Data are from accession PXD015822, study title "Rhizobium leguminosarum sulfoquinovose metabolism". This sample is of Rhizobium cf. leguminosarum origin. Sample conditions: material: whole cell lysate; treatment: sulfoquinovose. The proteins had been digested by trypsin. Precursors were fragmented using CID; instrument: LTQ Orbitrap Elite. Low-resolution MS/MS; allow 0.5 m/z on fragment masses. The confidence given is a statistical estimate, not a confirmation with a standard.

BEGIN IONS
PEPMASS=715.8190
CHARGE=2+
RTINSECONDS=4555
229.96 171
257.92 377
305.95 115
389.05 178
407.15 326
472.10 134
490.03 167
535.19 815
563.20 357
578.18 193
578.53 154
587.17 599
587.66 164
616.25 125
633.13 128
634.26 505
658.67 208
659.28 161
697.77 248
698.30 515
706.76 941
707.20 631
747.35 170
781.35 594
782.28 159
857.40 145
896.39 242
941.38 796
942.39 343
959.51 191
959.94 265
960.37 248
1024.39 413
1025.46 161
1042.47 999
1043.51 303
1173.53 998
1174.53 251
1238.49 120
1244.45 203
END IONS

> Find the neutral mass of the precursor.
Multiplying (m/z − 1.00728) by 2 gives a neutral mass of 1429.623 Da.

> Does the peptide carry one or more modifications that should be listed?
Reportable modification: yes; carbamidomethylation on C5.

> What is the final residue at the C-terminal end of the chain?
Arginine, R.

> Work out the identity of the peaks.
229.96 a(2)+ | 389.05 b(3)+ | 407.15 y(3)+ | 472.10 b(4)-H2O+ | 490.03 b(4)+ | 535.19 y(4)+ | 578.18 y(9)-H2O++ | 587.17 y(9)++ | 616.25 y(5)-H2O+ | 634.26 y(5)+ | 706.76 prec-H2O++ | 781.35 y(6)+ | 782.28 y(6)+ 13C | 896.39 b(7)+ | 941.38 y(7)+ | 942.39 y(7)+ 13C | 1024.39 b(8)+ | 1025.46 b(8)+ 13C | 1042.47 y(8)+ | 1043.51 y(8)+ 13C | 1173.53 y(9)+ | 1174.53 y(9)+ 13C | 1238.49 b(10)-H2O+ | 1244.45 y(10)+

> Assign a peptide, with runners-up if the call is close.
WAMTC[Carbamidomethyl]FVQTMR
Certainty: confident